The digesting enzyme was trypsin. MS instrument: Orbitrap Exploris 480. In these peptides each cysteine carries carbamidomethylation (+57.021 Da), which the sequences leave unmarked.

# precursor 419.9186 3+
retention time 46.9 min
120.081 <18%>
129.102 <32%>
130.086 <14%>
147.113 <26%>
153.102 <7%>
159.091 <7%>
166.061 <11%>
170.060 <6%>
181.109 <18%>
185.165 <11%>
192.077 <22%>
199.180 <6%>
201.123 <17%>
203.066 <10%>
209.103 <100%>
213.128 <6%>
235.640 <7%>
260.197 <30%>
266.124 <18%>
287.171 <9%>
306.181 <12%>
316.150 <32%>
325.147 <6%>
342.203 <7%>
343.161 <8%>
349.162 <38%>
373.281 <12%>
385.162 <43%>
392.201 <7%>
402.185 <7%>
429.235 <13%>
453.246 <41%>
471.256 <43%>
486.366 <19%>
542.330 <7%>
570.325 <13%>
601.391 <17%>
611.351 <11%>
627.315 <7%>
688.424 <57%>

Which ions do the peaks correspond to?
[(147.113, "y(1)+"), (260.197, "y(2)+"), (373.281, "y(3)+"), (486.366, "y(4)+"), (601.391, "y(5)+"), (688.424, "y(6)+"), (287.171, "b(3)+"), (471.256, "b(5)+"), (570.325, "b(6)+"), (129.102, "y(1)-H2O+"), (130.086, "y(1)-NH3+"), (453.246, "b(5)-H2O+"), (542.330, "a(6)+"), (316.150, "SDL internal"), (342.203, "DLI internal"), (343.161, "TGPS internal"), (429.235, "SDLI internal")]

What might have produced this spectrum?
KTGPSVSDLILK
Confidence in the match: 0.99

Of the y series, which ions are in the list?
y1, y2, y3, y4, y5 and y6.

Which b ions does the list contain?
b3, b5 and b6.

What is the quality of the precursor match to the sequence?
Theory gives m/z 419.9186; the error is then 0.0 ppm.

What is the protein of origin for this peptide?
H1 histone (G5CUP7), residues 13 to 24; the same sequence is also encoded elsewhere (other genes: 1).